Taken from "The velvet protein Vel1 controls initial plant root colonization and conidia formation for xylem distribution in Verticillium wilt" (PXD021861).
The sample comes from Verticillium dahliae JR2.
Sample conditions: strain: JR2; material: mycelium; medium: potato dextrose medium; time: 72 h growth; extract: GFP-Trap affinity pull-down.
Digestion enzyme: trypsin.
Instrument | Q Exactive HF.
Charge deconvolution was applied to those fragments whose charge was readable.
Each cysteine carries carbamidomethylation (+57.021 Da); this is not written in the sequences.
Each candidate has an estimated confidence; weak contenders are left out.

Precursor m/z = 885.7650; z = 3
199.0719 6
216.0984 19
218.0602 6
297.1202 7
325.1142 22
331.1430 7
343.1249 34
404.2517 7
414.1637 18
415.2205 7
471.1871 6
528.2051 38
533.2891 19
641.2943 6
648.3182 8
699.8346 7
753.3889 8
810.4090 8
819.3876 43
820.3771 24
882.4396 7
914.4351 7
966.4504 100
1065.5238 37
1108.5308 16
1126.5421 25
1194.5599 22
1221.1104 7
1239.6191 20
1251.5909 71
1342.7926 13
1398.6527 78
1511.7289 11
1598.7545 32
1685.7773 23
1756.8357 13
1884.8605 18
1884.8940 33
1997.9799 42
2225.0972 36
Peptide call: QSSGAGGLLGAASSIFGEVFGNDEKEK (firm)
Calculated mass: 2654.2824 Da
Share of listed intensity explained: 86%
Precursor neutral mass: 2654.273 Da
Stretches of unproven order: Q1-S2, S3-A5, G6-L8, G21-N22, K25-K27
Ion assignments:
199.0719 6 b2-NH3
216.0984 19 b2
218.0602 6 unknown
297.1202 7 unknown
325.1142 22 unknown
331.1430 7 unknown
343.1249 34 b4-NH3
404.2517 7 y3
414.1637 18 b5-NH3
415.2205 7 unknown
471.1871 6 b6-NH3
528.2051 38 b7-NH3
533.2891 19 y4
641.2943 6 b8-NH3
648.3182 8 y5
699.8346 7 y12++
753.3889 8 b9-H2O
810.4090 8 b10-H2O
819.3876 43 y7
820.3771 24 unknown
882.4396 7 b11-NH3
914.4351 7 y17++
966.4504 100 y8
1065.5238 37 y9
1108.5308 16 unknown
1126.5421 25 b14-H2O
1194.5599 22 y10
1221.1104 7 unknown
1239.6191 20 b15-H2O
1251.5909 71 y11
1342.7926 13 unknown
1398.6527 78 y12
1511.7289 11 y13
1598.7545 32 y14
1685.7773 23 y15
1756.8357 13 y16
1884.8605 18 unknown
1884.8940 33 y18
1997.9799 42 y19
2225.0972 36 y22